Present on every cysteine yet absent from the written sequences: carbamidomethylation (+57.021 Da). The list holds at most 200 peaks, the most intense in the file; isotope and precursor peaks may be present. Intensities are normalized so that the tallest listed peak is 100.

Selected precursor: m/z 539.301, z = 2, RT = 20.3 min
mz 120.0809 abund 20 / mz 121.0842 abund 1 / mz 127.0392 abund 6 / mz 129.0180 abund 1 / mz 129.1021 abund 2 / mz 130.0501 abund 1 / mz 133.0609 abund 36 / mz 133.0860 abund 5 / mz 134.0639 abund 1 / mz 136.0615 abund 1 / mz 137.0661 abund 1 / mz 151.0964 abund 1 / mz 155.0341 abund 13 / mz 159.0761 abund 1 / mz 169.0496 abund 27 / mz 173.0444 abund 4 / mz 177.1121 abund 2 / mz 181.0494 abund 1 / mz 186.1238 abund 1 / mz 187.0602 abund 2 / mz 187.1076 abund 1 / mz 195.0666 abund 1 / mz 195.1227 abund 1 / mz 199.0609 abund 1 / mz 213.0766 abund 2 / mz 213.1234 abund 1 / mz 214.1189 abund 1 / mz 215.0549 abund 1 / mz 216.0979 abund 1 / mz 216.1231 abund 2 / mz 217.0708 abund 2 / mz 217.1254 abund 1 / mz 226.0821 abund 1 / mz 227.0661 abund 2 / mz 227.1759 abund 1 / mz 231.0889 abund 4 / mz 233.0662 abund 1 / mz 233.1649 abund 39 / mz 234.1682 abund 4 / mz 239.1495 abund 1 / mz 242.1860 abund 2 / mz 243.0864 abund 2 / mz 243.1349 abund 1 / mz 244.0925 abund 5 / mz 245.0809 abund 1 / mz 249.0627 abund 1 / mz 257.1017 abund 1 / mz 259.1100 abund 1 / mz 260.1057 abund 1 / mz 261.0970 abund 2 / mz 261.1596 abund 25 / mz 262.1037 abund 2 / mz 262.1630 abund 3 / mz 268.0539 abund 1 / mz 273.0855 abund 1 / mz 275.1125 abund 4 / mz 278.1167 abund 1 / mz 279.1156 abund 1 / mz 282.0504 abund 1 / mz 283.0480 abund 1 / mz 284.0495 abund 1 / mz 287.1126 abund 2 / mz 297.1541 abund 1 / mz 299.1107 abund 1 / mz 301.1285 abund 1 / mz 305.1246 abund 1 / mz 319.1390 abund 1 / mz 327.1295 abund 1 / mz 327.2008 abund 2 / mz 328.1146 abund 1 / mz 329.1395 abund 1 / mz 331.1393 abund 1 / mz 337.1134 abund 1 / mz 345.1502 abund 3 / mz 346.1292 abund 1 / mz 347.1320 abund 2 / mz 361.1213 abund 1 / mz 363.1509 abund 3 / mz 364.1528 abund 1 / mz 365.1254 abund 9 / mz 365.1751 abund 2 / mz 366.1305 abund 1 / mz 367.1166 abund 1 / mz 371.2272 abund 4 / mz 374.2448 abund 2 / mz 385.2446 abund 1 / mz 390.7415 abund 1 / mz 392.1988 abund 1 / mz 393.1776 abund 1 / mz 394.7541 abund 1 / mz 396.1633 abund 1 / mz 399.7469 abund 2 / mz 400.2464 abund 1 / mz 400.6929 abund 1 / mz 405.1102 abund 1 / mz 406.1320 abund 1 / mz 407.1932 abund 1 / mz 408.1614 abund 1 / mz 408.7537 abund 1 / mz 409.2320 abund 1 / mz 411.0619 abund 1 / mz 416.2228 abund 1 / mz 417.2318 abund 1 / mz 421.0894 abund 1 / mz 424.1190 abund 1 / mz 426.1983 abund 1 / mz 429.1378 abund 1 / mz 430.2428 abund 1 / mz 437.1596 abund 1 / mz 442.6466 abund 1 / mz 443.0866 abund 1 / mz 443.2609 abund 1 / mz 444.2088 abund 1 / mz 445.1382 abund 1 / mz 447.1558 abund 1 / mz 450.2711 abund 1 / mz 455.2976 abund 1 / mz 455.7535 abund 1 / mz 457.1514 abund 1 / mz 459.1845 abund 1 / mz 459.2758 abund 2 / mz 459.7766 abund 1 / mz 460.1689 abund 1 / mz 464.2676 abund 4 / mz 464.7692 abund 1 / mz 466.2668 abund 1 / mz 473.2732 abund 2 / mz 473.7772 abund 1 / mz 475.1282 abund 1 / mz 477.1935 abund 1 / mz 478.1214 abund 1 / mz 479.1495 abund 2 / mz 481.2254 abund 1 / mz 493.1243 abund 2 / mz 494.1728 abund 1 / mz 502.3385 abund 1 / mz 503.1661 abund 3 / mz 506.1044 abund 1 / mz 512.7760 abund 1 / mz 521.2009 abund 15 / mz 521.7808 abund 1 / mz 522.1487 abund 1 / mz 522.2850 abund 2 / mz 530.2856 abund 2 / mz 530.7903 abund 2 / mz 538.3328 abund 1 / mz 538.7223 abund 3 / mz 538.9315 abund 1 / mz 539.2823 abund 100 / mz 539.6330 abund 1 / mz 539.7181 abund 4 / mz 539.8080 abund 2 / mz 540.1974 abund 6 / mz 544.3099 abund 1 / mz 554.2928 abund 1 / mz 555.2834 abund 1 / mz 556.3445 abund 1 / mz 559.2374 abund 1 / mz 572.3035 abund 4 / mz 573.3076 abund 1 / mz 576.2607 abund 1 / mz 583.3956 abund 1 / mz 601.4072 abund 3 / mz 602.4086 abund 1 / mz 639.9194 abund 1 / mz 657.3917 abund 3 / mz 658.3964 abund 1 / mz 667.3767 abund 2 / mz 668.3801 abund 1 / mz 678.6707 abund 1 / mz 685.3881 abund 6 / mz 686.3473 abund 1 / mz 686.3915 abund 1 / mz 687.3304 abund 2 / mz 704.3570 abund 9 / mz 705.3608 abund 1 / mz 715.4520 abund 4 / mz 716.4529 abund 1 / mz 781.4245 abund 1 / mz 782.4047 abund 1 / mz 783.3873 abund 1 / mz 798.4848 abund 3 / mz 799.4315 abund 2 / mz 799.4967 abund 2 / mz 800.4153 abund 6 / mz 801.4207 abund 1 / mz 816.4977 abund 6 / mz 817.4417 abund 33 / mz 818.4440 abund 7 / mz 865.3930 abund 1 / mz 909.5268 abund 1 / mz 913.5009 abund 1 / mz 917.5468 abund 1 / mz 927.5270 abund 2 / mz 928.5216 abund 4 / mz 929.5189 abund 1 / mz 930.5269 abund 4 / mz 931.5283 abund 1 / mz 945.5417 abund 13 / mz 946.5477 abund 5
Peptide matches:
- FLIKVNTEN | very high, 99%
Modifications: none | Formula: C49H80N12O15 | From protein: NudC domain-containing protein 1 (NUDCD1, Q96RS6) | Residues: 575-583 | Neutral mass: 1076.587 Da
Fragment assignments:
y1 +N	133.0609
y2 +E	262.1037
y3 +T	363.1509
y4 +N	477.1935
y5 +V	576.2607
y6 +K	704.3570
y7 +I	817.4417
y8 +L	930.5269
b2 +FL	261.1596
b3 +I	374.2448
b4 +K	502.3385
b5 +V	601.4072
b6 +N	715.4520
b7 +T	816.4977
b7 2+	408.7537
b8 +E	945.5417
b8 2+	473.2732
y2-H2O	244.0925
y4-H2O	459.1845
y4-NH3	460.1689
y5-NH3	559.2374
y6-H2O	686.3473
y6-NH3	687.3304
y7-H2O	799.4315
y7-NH3	800.4153
y8-NH3	913.5009
b5-H2O	583.3956
b7-H2O	798.4848
b7-H2O 2+	399.7469
b8-H2O	927.5270
b8-NH3	928.5216
b8-H2O 2+	464.2676
a2	233.1649
a8	917.5468
p-NH3 2+	530.7903
internal VN-CO	186.1238
internal VN	214.1189
internal NT	216.0979
internal LI	227.1759
internal IK	242.1860
internal KVNT	443.2609
internal VNTE	444.2088
internal IKVN	455.2976
F immonium	120.0809
F immonium isotope	121.0842
y1 isotope	134.0639
a2 isotope	234.1682
b2 isotope	262.1630
y3 isotope	364.1528
b7-H2O 2+ isotope	400.2464
b8-H2O 2+ isotope	464.7692
b8 2+ isotope	473.7772
b5 isotope	602.4086
y6 isotope	705.3608
b6 isotope	716.4529
b7-H2O isotope	799.4967
y7-NH3 isotope	801.4207
y7 isotope	818.4440
b8-NH3 isotope	929.5189
y8 isotope	931.5283
b8 isotope	946.5477

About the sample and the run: Sample: Homo sapiens. Conditions of this sample: strain: A375; material: melanoma cells; extract: MHC class I immunopeptides (mild acid elution); method: Orbitrap Astral, data dependent acquisition. No protease step here; the peptides were measured undigested. Which fragmentation method? HCD.